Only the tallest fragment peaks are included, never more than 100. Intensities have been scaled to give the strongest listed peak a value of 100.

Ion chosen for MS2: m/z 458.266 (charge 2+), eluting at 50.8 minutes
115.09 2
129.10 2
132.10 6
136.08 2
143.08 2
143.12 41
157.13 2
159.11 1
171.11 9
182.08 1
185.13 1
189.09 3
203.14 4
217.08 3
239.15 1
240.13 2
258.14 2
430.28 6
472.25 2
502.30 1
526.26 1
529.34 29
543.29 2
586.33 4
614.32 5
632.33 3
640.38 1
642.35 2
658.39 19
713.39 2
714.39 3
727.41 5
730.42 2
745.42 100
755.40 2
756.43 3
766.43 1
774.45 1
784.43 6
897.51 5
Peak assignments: 115.09 [AA-28 internal] | 132.10 [y1] | 143.08 [AA internal] | 143.12 [a2] | 171.11 [b2] | 185.13 [y2-18] | 189.09 [SE-28 internal] | 203.14 [y2] | 217.08 [SE internal] | 240.13 [b3-18] | 258.14 [b3] | 430.28 [y4] | 472.25 [SEVR internal] | 529.34 [y5] | 640.38 [y6-18] | 642.35 [b6] | 658.39 [y6] | 713.39 [b7] | 727.41 [y7-18] | 745.42 [y7] | 756.43 [a8] | 784.43 [b8]
Peptide call: GLSEVRAAL (99%)
Cleavages seen: 7 of 8

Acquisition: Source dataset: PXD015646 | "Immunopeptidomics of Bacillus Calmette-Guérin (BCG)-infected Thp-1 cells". Recorded for this sample: organism: Homo sapiens infected with Mycobacterium bovis BCG; strain: THP-1; material: macrophage-like cells (PMA-differentiated); treatment: infection with BCG-GFP; extract: HLA class I-bound peptides (W6/32 immunoprecipitation); fraction: pooled odd HPLC fractions. No protease digestion was performed before the peptides were measured. Spectra were acquired on Orbitrap Fusion Lumos.